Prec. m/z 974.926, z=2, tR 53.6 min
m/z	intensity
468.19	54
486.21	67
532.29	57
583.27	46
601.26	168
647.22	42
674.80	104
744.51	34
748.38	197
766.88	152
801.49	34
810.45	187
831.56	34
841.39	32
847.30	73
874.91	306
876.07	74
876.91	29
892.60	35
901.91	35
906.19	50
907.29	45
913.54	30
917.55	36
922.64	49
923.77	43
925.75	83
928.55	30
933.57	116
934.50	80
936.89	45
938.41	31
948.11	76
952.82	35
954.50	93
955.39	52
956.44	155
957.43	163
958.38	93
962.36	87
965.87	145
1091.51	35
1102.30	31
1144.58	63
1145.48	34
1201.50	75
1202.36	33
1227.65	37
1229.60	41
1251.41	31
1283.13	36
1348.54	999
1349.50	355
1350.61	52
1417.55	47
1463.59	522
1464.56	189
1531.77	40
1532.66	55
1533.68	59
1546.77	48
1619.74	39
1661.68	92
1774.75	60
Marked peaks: 532.29 is y4 | 647.22 is y5 | 748.38 is y6 | 847.30 is y7 | 962.36 is y8 | 1091.51 is y9 | 1251.41 is y10 | 1348.54 is y11 | 674.80 is y11^2 | 1463.59 is y12 | 1619.74 is y14 | 810.45 is y14^2 | 874.91 is y15^2 | 486.21 is b5 | 601.26 is b6 | 1102.30 is b10 | 1201.50 is b11 | 1417.55 is b13 | 1661.68 is b15 | 1774.75 is b16 | 468.19 is b5-18 | 583.27 is b6-18 | 965.87 is p-18^2 | 1202.36 is b11 M+1 | 1349.50 is y11 M+1 | 1464.56 is y12 M+1
Ranking:
#1 SLEGVDPC[Carbamidomethyl]EDVTDEDIR [99%]
Modified residues: carbamidomethylation on C8; Calculated monoisotopic mass: 1947.8368 Da; Intensity explained: 64%; Bond coverage: 13 of 16; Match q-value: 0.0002; Measured neutral mass: 1947.837 Da

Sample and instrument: The peptides come from proteins digested with trypsin. Fragmentation was done with CID. Fragment m/z values are accurate only to about 0.5.